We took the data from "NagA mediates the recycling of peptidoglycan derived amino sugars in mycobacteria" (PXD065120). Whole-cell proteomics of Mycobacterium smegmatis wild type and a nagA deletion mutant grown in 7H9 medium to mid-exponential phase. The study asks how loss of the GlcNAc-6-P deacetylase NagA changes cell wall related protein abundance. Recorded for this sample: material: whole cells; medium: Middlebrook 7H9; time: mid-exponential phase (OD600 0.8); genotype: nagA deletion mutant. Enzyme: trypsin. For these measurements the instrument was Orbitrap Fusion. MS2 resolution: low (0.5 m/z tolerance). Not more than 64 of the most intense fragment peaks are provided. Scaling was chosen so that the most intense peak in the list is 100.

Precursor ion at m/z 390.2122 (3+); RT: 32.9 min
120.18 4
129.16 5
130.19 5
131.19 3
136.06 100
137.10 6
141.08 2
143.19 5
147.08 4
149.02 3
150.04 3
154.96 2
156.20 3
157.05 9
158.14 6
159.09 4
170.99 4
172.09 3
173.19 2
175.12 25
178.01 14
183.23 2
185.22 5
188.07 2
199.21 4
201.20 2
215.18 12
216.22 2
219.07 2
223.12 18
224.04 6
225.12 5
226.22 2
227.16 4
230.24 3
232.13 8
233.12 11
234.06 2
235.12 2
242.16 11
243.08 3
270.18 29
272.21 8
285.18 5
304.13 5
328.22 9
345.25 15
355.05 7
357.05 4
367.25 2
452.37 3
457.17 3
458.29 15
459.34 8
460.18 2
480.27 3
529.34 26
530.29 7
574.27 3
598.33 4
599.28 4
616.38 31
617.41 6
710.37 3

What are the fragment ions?
120.18 [imm. F], 129.16 [a1], 136.06 [b2++], 157.05 [y1-H2O or y2++], 175.12 [y1], 242.16 [a2], 270.18 [b2], 345.25 [y5++], 367.25 [b3], 480.27 [b4], 574.27 [y4], 710.37 [b6]

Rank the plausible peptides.
RLPIDDFHR, 0.99

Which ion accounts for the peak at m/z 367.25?
The peak at m/z 367.25 is the ion b3, which here means the first 3 residues (RLP), charge 1+.

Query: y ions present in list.
y1, y4 and y5.

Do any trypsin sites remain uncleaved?
Number missed: 1, directly after R1.